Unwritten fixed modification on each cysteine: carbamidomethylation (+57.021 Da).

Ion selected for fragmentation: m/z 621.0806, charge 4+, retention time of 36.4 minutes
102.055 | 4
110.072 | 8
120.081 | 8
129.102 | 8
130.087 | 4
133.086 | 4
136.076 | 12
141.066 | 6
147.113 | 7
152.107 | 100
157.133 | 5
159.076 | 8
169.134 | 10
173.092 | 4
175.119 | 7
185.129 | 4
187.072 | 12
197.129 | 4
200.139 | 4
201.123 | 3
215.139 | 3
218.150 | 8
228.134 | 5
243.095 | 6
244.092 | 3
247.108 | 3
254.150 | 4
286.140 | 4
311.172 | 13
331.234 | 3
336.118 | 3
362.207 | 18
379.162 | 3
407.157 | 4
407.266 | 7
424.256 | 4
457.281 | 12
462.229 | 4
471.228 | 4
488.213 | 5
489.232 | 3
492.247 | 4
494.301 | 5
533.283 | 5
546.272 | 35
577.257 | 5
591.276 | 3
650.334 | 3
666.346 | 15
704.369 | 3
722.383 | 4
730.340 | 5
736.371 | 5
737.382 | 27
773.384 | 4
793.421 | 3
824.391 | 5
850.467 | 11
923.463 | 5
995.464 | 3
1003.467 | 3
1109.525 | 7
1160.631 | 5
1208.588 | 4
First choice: GEVVSHIASDNVLGGK[+68.0262]IAGDYIAK
Reliability: almost certain
Other candidates: none
Mods: crotonylation on K16
Intensity explained: 40%
Backbone bonds with an ion: 14 of 23
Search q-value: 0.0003
Protein: Ribose import binding protein RbsB (rbsB, P02925)
Location: 120-143
Measured neutral mass: 2480.293 Da
Annotated peaks:
147.113 → y1
218.150 → y2
331.234 → y3
494.301 → y4
666.346 → y6
737.382 → y7
850.467 → y8
1160.631 → y11
187.072 → b2
286.140 → b3
722.383 → b7
793.421 → b8
1109.525 → b11
1208.588 → b12
129.102 → y1-H2O
130.087 → y1-NH3
200.139 → y2-H2O
201.123 → y2-NH3
704.369 → b7-H2O
159.076 → a2
228.134 → internal-LGG
244.092 → internal-AGD
311.172 → internal-GGK[+68.0262]
336.118 → internal-GDY
407.157 → internal-AGDY
424.256 → internal-LGGK[+68.0262]
102.055 → imm. E
110.072 → imm. H
136.076 → imm. Y

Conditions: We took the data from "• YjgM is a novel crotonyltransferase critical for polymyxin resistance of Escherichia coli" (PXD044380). Sample organism: Escherichia coli. Sample details: material: whole-cell protein; genotype: wild type; extract: crotonyl-lysine peptide enrichment. The peptides result from digestion with trypsin. For these measurements the instrument was Q Exactive and fragmentation was done by HCD.